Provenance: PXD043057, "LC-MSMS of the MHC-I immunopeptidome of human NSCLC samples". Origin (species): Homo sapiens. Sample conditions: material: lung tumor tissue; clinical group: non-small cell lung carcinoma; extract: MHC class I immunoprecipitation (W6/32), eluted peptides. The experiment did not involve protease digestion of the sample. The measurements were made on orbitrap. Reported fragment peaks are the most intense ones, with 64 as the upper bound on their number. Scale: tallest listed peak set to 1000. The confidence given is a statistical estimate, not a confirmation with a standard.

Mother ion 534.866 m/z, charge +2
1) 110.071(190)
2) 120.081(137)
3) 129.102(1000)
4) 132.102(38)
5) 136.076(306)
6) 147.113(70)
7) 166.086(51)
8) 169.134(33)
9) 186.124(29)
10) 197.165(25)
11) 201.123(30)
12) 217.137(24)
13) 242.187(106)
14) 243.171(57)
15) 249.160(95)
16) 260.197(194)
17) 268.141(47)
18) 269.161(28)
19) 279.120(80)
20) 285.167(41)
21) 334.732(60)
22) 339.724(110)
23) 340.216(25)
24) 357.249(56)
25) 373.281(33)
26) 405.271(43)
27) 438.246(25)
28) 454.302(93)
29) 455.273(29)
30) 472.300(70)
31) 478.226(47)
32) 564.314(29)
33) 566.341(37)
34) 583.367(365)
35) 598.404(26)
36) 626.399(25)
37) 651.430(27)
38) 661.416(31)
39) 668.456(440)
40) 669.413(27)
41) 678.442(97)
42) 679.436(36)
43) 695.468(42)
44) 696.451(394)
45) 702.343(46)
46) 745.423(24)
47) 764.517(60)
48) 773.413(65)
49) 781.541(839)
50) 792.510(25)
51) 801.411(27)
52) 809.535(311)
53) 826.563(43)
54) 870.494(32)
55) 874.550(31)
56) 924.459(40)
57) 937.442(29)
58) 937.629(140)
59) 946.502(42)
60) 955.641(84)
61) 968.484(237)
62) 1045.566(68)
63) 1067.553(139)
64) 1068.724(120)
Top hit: QRLGKILKI - moderate / QRLGKILKL - very low
These differ only by I and L, which have the same mass.
Observed mass: 1067.717 Da
Identified fragments (best match): 132.102 is y1; 260.197 is y2; 373.281 is y3; 285.167 is b2; 455.273 is b4; 583.367 is b5; 696.451 is b6; 809.535 is b7; 405.271 is b7 2+; 937.629 is b8; 242.187 is y2-H2O; 243.171 is y2-NH3; 268.141 is b2-NH3; 438.246 is b4-NH3; 566.341 is b5-NH3; 678.442 is b6-H2O; 339.724 is b6-H2O 2+; 340.216 is b6-NH3 2+; 792.510 is b7-NH3; 668.456 is a6; 781.541 is a7; 1068.724 is prec